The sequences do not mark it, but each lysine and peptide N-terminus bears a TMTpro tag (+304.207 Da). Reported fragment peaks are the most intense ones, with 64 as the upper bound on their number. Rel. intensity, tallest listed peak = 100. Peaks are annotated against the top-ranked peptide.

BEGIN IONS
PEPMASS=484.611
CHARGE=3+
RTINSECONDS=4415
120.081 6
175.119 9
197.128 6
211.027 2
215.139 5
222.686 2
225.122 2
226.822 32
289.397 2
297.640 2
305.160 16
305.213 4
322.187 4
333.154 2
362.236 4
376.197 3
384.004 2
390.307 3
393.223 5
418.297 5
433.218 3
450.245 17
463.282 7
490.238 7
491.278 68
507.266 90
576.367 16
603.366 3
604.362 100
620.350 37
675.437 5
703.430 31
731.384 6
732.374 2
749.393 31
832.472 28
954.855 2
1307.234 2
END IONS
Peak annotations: {"175.119": "y1", "322.187": "y2", "393.223": "y3", "450.245": "y4", "507.266": "y5", "620.350": "y6", "749.393": "y7", "362.236": "b1", "491.278": "b2", "604.362": "b3", "703.430": "b4", "832.472": "b5", "305.160": "y2-NH3", "376.197": "y3-NH3", "433.218": "y4-NH3", "490.238": "y5-NH3", "731.384": "y7-H2O", "463.282": "a2", "576.367": "a3", "675.437": "a4", "333.154": "internal GGAF", "120.081": "F immonium", "305.213": "tag ion"}
Putative peptide: GELVEIGGAFR
Assignment confidence: 99%
Modifications: only the fixed ones
Chemical formula: C59[13C]7H107N15[15N]2O19
Intensity explained: 87%
Cleavages seen: 10 of 10
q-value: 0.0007
Measured neutral mass: 1450.811 Da
Order not shown by the fragments: none

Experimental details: The proteins had been digested by trypsin. Spectra were acquired on Orbitrap Fusion Lumos.